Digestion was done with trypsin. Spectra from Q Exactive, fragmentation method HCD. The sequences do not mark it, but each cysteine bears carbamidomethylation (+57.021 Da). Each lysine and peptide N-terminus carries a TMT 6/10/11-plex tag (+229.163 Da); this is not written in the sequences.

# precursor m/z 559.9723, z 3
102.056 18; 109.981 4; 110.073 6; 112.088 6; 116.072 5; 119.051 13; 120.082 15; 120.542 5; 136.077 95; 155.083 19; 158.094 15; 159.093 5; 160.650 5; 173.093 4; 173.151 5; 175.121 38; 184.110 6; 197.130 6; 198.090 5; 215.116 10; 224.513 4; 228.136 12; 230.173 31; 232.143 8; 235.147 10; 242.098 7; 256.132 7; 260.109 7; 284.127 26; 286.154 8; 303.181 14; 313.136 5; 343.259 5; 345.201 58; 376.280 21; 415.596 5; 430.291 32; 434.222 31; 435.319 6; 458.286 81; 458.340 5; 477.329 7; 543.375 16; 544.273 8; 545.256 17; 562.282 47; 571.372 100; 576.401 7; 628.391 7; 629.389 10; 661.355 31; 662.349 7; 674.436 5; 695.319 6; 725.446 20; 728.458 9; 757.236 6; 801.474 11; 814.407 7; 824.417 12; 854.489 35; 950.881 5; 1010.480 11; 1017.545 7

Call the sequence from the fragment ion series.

Precursor: m/z 559.9723; charge: 3+; neutral mass: 1676.895 Da.

With water plus a proton (19.018) as the starting point, the y ladder from the C-terminus reads:
y1 175.121: +156.103 = R
y2 232.143: +57.022 = G
y3 303.181: +71.038 = A
y4 434.222: +131.041 = M
y5 562.282: +128.060 = Q
y6 661.355: +99.073 = V
y7 824.417: +163.062 = Y
y(n) 1010.480: +186.063 = a gap, perhaps W, or A + D, or E + G
Final y -> MH+: 667.42 = unidentified residues

b-ion series, N-terminus onward, starting at 1.007 (a proton):
b1 345.201: +344.194 = D with the terminal +229.16
b2 458.286: +113.085 = L/I
b3 571.372: +113.086 = L/I
b5 725.446: +154.074 = a gap, perhaps G + P
b6 854.489: +129.043 = E

Joining the ladders at b 571.372 and y 1010.480: 97.06 = P
Joining the ladders at b 725.446 and y 1010.480: 57.02 = G

Peptide: DLLPGEYVQMAGR | calculated mass: 1676.876 Da. Telling L from I takes more than these masses.

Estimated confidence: 99%
Fragment matches:
175.121: y1
232.143: y2
303.181: y3
434.222: y4
562.282: y5
661.355: y6
824.417: y7
1010.480: y9
345.201: b1
458.286: b2
571.372: b3
725.446: b5
854.489: b6
158.094: y1-NH3
215.116: y2-NH3
286.154: y3-NH3
545.256: y5-NH3
430.291: a2
543.375: a3
155.083: PG internal
228.136: VQ internal
260.109: QM internal
284.127: PGE internal
102.056: imm. E
112.088: imm. R-NH3
136.077: imm. Y
230.173: cleaved tag